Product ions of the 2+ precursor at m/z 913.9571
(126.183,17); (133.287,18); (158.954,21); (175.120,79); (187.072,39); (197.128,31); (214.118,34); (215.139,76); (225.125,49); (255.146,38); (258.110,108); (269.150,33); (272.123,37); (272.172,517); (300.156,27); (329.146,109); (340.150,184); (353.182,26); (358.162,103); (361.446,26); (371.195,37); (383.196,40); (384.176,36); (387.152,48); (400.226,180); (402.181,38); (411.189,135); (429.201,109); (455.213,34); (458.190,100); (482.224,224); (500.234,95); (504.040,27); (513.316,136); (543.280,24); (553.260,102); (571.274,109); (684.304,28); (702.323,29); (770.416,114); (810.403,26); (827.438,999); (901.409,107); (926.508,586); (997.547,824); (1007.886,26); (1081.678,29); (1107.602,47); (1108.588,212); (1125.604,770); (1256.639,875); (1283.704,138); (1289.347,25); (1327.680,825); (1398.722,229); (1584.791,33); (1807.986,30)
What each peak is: 175.120 is y1; 272.172 is y2; 400.226 is y3; 513.316 is y4; 770.416 is y6; 827.438 is y7; 926.508 is y8; 997.547 is y9; 1125.604 is y10; 1256.639 is y11; 1327.680 is y12; 1398.722 is y13; 1584.791 is y15; 358.162 is b3; 429.201 is b4; 500.234 is b5; 571.274 is b6; 702.323 is b7; 901.409 is b9; 255.146 is y2-NH3; 810.403 is y7-NH3; 1107.602 is y10-H2O; 1108.588 is y10-NH3; 225.125 is b2-H2O; 340.150 is b3-H2O; 411.189 is b4-H2O; 482.224 is b5-H2O; 553.260 is b6-H2O; 684.304 is b7-H2O; 215.139 is a2; 543.280 is a6; 187.072 is int. DA; 214.118 is int. AAA; 258.110 is int. QE; 300.156 is int. LDA; 329.146 is int. DAAA; 353.182 is int. QEL-H2O; 371.195 is int. QEL; 402.181 is int. AAMQ
Call: ELDAAAMQAVGQELQPR
Conf.: high
Calculated mass: 1825.8992 Da | Matched intensity: 92% | Backbone bonds with an ion: 14 of 16 | Source protein: Talin-1 isoform X1 (LOC113499982, A0A7E5W6Y1) | Residues: 1691-1707 | Species: Trichoplusia ni | Measured neutral mass: 1825.900 Da

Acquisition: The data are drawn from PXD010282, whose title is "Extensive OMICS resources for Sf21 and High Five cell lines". The study's record names Spodoptera frugiperda and Trichoplusia ni. Experimental condition: strain: High Five; material: cells; extract: tryptic peptides, high pH reversed-phase prefractionated; method: MaxQuant Andromeda peak list, HCD FTMS. The proteins had been digested by trypsin. The peak lists were processed by MaxQuant, which moves fragments of known charge to their 1+ m/z.